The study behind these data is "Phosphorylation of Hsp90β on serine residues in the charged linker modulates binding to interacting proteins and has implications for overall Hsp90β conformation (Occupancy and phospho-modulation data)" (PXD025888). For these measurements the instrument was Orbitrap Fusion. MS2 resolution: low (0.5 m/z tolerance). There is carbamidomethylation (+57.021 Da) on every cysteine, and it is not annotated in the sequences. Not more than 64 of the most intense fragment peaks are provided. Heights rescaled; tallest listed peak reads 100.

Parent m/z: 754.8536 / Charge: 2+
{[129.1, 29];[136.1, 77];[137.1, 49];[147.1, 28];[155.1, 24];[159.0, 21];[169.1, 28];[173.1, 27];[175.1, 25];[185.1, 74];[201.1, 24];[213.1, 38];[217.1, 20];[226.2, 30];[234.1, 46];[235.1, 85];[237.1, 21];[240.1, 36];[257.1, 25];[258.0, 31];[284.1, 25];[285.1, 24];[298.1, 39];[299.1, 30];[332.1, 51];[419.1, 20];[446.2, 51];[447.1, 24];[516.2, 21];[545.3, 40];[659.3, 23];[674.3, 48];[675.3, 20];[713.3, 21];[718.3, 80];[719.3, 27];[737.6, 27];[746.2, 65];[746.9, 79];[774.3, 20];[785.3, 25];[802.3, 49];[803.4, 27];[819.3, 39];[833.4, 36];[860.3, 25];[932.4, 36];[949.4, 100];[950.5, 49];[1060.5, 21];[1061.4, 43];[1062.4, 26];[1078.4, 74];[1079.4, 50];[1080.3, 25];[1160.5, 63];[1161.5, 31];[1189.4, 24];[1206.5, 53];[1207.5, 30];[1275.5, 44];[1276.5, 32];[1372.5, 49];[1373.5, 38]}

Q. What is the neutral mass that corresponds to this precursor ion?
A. That works out to 1507.693 Da: (m/z − 1.00728) × 2.

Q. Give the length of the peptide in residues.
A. The peptide is 12 residues long.

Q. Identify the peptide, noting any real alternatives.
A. {"SSQQEFQEVFNR[+10.0083]": 0.99}

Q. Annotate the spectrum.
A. 185.1 (y1), 299.1 (y2), 446.2 (y3), 545.3 (y4), 674.3 (y5), 802.3 (y6), 949.4 (y7), 1078.4 (y8), 1206.5 (y9), 175.1 (b2), 785.3 (y6-17), 1060.5 (y8-18), 1189.4 (y9-17), 147.1 (a2), 675.3 (y5 iso1), 803.4 (y6 iso1), 950.5 (y7 iso1), 1079.4 (y8 iso1), 1207.5 (y9 iso1)

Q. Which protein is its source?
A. ATPase family gene 2 protein homolog B (AFG2B, Q9BVQ7), residues 609 to 620.